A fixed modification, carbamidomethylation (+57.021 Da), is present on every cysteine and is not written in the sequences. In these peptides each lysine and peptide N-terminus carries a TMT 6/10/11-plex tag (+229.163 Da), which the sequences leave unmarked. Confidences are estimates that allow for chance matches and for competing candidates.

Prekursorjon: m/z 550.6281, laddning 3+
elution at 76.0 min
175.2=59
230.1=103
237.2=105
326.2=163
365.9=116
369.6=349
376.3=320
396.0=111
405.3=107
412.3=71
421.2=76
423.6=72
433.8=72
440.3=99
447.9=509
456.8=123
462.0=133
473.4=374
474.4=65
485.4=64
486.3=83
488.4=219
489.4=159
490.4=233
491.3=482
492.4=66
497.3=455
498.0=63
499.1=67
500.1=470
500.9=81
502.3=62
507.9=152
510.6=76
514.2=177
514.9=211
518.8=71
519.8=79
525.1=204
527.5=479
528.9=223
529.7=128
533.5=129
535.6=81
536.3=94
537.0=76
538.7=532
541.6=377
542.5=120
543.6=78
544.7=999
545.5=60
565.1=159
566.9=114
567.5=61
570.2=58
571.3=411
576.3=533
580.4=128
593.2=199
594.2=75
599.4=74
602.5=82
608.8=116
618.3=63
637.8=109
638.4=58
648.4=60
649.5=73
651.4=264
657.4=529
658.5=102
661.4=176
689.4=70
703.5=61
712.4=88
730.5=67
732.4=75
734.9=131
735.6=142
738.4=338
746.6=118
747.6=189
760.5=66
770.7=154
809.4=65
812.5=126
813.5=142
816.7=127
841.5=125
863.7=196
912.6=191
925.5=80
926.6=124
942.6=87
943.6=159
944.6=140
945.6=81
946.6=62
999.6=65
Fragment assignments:
y3++	326.2
y1	376.3
y5++	405.3
b5-H2O++	412.3
b6-H2O++	447.9
b6++	456.8
y2-H2O	473.4
y2-H2O M+1	474.4
y2	491.3
y2 M+1	492.4
y7++	497.3
b7++	500.1
precursor-H2O+++	544.7
b8-H2O++	571.3
b8++	580.4
b9++	637.8
y3	651.4
b3	657.4
b3 M+1	658.5
y4	738.4
y5	809.4
b5	841.5
b6	912.6
b7	999.6
What it could be:
- WIQPSASCDK [0.99]
Modified residues: only the fixed ones
Matched intensity: 39%
Taxon: Homo sapiens
Order not fixed by the main ion series: W1-Q3, P4-S5

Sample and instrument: The sample comes from Homo sapiens. Proteins were digested with trypsin. Spectra were recorded on Orbitrap Fusion Lumos using CID fragmentation. MS2 resolution: low (0.5 m/z tolerance).